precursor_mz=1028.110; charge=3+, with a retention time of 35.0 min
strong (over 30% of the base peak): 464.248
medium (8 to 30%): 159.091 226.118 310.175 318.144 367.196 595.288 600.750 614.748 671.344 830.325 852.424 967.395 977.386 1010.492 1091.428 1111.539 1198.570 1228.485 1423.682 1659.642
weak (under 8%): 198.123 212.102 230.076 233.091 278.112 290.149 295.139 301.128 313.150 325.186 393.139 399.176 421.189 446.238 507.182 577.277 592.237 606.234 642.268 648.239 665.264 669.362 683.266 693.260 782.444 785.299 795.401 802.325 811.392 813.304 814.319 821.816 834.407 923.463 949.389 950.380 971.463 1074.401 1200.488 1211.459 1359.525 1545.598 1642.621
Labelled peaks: y(2)+ +YK (310.175), y(3)+ +G (367.196), y(4)+ +P (464.248), y(5)+ +M (595.288), y(7)+ +SI (795.401), y(8)+ +G (852.424), y(9)+ +A (923.463), y(10)+ +S (1010.492), y(11)+ +T (1111.539), y(12)+ +S (1198.570), y(14)+ +PQ (1423.682), b(2)+ +YN (278.112), b(3)+ +D (393.139), b(4)+ +N (507.182), b(5)+ +W (693.260), b(6)+ +H (830.325), b(7)+ +F (977.386), b(8)+ +N (1091.428), b(9)+ +H (1228.485), b(9)++ (614.748), b(10)+ +M (1359.525), b(11)+ +W (1545.598), b(12)+ +N (1659.642), y(4)-H2O+ (446.238), y(8)-H2O+ (834.407), b(8)-NH3+ (1074.401), b(9)-NH3+ (1211.459), b(9)-NH3++ (606.234), b(12)-NH3+ (1642.621), b(12)-NH3++ (821.816), a(5)+ (665.264), a(6)+ (802.325), a(7)+ (949.389), a(9)+ (1200.488), int PQ-CO (198.123), int NP (212.102), int PQ (226.118), int ND (230.076), int PQS-H2O (295.139), int NW (301.128), int PQS (313.150), int PGY (318.144), int HFN (399.176), imm W (159.091)
Rank 1: YNDNWHFNHMWNPQSTSAGSIMPGYK (confident, 99%)
Formula: C138H188N38O40S2 | Theoretical neutral mass: 3081.3286 Da | Explained intensity: 80% | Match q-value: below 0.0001 | From protein: cytochrome-c oxidase (Fjoh_2537, A5FGW0) | Location: 600-625 | Species: Flavobacterium johnsoniae | Order not fixed by the main ion series: Y1-N2, P13-Q14, S20-I21, Y25-K26

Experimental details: Source species: Flavobacterium johnsoniae UW101. Recorded for this sample: strain: UW101; material: soluble fraction; extract: SDS-PAGE gel bands, trypsin digest. Digestion was done with trypsin. The data come from Orbitrap Fusion Lumos.